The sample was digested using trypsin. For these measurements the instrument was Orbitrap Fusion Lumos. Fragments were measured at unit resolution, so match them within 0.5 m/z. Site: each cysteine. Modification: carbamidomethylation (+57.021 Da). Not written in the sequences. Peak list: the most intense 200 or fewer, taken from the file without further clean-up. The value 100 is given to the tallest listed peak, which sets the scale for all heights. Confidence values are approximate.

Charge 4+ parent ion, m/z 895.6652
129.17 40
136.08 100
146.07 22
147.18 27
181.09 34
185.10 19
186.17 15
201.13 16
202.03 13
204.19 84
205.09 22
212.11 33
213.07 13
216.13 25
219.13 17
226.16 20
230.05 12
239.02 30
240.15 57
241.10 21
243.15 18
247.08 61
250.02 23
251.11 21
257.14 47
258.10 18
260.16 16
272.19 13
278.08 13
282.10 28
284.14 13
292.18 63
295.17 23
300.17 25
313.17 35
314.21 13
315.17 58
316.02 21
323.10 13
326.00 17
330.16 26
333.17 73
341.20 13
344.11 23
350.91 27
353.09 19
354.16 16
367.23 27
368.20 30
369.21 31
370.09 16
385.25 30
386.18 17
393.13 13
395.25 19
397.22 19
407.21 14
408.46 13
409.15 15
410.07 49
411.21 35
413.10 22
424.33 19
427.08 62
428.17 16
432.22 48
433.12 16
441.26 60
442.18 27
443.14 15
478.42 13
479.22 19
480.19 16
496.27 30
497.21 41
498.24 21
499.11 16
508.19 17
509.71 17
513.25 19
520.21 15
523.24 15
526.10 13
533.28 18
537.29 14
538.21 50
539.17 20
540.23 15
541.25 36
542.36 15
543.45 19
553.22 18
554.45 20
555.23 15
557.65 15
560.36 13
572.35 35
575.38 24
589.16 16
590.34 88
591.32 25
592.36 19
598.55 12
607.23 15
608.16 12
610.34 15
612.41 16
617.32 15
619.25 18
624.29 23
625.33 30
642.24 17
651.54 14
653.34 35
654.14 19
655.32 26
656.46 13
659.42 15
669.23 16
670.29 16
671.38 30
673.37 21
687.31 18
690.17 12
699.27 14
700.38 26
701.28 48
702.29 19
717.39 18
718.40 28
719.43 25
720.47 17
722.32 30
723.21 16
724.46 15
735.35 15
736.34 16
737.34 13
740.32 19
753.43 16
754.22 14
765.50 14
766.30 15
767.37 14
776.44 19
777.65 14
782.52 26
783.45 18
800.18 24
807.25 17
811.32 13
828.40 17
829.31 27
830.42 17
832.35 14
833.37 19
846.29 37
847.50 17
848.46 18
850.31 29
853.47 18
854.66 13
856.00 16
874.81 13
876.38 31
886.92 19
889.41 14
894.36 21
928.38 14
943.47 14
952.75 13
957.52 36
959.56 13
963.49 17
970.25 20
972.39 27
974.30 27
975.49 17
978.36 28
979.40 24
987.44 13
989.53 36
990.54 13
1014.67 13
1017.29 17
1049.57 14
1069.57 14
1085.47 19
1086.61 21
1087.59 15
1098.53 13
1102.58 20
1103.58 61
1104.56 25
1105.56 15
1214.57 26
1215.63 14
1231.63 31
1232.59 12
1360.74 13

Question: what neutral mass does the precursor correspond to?
The m/z less the proton mass (1.00728), all multiplied by 4, is 3578.632 Da.

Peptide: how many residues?
31 residues long.

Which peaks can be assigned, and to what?
136.08: Imm-Y | 590.34: y6 | 204.19: y2 | 333.17: y3 | 247.08: b2 | 1103.58: y10 | 538.21: b4 | 410.07: b3 | 432.22: y4 | 129.17: y1-H2O | 846.29: y8 | 1231.63: y11 | 722.32: b6 | 850.31: b7 | 978.36: b8 | 718.40: y7 | 147.18: y1 | 1214.57: y11-NH3 | 700.38: y7-H2O | 591.32: y6 13C | 1104.56: y10 13C | 539.17: b4 13C | 533.28: y5 | 828.40: y8-H2O | 219.13: a2 | 433.12: y4 13C | 723.21: b6 13C | 520.21: b4-H2O | 832.35: b7-H2O | 1215.63: y11-NH3 13C | 1232.59: y11 13C

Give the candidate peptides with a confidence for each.
MDYQPSQQPDSLQNQGFQQQQEQQQGTVEGK
ID confidence: 0.99

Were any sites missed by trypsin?
It has none.

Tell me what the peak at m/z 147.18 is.
m/z 147.18, ion y1, the last residue (K), charge 1+.

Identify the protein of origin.
SNF1 protein kinase subunit beta-3 (GAL83, Q04739), residues 125 to 155.

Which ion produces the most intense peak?
What appears at m/z 136.08 is Imm-Y, namely the immonium ion of tyrosine.